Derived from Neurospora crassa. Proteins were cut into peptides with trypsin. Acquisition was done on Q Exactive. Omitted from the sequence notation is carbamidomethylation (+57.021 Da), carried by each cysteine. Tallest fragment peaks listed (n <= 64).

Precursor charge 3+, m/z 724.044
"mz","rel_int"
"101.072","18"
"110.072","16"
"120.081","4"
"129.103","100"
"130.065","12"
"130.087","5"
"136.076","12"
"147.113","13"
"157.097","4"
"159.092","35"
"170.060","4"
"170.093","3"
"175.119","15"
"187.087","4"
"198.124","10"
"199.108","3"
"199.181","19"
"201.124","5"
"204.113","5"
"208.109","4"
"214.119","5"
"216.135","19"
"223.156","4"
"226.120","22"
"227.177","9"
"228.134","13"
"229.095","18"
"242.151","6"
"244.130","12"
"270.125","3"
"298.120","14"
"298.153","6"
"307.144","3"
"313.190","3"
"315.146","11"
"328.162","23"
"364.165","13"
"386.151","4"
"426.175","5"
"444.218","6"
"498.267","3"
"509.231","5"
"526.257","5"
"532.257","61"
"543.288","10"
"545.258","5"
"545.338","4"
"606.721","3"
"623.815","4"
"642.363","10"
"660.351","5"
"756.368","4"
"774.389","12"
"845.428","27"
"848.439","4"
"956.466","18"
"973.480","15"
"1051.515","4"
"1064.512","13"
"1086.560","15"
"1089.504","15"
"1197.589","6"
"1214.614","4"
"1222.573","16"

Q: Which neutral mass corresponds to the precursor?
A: The m/z less the proton mass (1.00728), all multiplied by 3, is 2169.110 Da.

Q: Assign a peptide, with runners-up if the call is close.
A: SKNNVVQWQLQANKPAGCK (high, 99%)

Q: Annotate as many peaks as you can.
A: 129.103 (y1-H2O), 532.257 (y5), 159.092 (W immonium), 845.428 (y8), 328.162 (internal-NNV), 226.120 (internal-PAG), 216.135 (b2), 956.466 (y9-NH3), 101.072 (Q immonium), 973.480 (y9), 1086.560 (y10), 364.165 (y3), 147.113 (y1), 774.389 (y7), 543.288 (b5), 198.124 (b2-H2O), 642.363 (b6), 444.218 (b4), 1197.589 (y11-NH3), 130.087 (y1-NH3), 660.351 (y6), 526.257 (b5-NH3), 1214.614 (y11), 756.368 (y13-NH3++), 386.151 (internal-PAGC), 199.108 (b2-NH3), 307.144 (y2)

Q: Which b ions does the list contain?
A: b2, b4, b5 and b6.

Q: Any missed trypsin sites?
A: 1, namely after K2.